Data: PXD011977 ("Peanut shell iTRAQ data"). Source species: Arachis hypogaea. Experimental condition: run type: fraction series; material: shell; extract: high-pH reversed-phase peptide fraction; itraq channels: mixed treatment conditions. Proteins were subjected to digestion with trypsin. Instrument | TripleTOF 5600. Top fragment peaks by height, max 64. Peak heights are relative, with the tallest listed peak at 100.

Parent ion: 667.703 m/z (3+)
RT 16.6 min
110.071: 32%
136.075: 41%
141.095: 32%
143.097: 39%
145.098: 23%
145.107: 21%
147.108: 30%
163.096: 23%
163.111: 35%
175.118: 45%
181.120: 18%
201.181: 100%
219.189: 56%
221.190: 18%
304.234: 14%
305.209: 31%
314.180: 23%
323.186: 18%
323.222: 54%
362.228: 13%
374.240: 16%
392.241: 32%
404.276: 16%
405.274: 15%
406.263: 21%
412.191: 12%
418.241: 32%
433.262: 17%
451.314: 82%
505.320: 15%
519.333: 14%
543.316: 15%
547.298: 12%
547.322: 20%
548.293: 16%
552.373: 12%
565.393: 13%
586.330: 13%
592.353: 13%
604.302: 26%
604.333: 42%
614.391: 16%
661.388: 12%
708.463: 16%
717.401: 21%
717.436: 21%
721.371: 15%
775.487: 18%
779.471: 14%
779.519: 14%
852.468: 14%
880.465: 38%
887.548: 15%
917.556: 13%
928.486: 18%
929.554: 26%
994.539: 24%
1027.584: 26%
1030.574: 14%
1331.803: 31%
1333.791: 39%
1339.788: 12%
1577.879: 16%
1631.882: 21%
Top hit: (itraq8)-SLSSLEQDEGLSK(itraq8)
How sure: 45%
Runners-up: (itraq8)-SISSLEQDEGLSK(itraq8) (45%)
Mass alone cannot separate the I and L versions.
What each peak is, taking the likeliest candidate:
y1 451.314
y4 708.463
b1 392.241
b2 505.320
b3 592.353
b4-H2O 661.388
tag ion 305.209